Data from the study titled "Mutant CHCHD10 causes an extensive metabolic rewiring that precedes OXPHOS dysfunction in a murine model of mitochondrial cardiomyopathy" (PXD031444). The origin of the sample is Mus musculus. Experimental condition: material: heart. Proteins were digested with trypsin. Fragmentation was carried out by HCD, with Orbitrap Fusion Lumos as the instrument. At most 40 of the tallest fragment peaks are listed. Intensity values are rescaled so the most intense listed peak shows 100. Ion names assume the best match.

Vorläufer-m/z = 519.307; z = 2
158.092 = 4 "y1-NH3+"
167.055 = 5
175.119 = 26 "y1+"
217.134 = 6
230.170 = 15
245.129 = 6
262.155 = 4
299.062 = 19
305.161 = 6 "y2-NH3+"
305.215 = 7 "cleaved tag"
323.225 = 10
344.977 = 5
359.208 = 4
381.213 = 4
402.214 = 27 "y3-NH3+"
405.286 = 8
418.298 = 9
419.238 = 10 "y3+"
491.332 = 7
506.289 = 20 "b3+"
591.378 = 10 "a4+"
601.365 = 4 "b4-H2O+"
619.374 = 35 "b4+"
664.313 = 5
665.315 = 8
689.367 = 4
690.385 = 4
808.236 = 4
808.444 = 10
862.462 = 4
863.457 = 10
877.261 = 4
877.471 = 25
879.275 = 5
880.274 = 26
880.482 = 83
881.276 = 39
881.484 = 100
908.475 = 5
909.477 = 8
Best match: (tmtpro)-GGSLPFR (95%)
Chemical formula: C41[13C]7H77N11[15N]2O12
Theoretical neutral mass: 1036.5990 Da
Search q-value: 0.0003
Taxon: Mus musculus
Neutral mass: 1036.599 Da